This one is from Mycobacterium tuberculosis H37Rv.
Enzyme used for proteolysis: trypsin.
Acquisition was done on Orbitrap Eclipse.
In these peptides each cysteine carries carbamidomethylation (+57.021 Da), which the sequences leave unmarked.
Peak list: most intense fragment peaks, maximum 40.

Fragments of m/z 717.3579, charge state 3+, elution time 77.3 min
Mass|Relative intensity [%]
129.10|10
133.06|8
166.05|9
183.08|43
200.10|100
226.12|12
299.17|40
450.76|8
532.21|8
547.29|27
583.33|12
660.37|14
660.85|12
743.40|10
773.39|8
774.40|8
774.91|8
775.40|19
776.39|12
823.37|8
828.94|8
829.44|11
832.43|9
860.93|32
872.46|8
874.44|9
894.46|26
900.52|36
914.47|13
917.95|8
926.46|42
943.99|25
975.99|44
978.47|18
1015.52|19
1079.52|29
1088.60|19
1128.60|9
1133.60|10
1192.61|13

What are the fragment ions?
  547.29 y5
  660.37 y6
  978.47 y9
  1079.52 y10
  1192.61 y11
  660.85 y12++
  774.91 y14++
  832.43 y15++
  860.93 y16++
  926.46 y17++
  975.99 y18++
  200.10 b2
  299.17 b3
  129.10 y1-H2O
  743.40 y7-CH4SO
  914.47 y9-CH4SO
  1015.52 y10-CH4SO
  828.94 y16-CH4SO++
  894.46 y17-CH4SO++
  917.95 y17-NH3++
  943.99 y18-CH4SO++
  183.08 b2-NH3
  829.44 y16-CH4SO++ iso1

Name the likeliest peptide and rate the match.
{"AQVMGDLDKLTGNM[Oxidation]ISNQAK": "99%"}

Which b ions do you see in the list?
b2 and b3.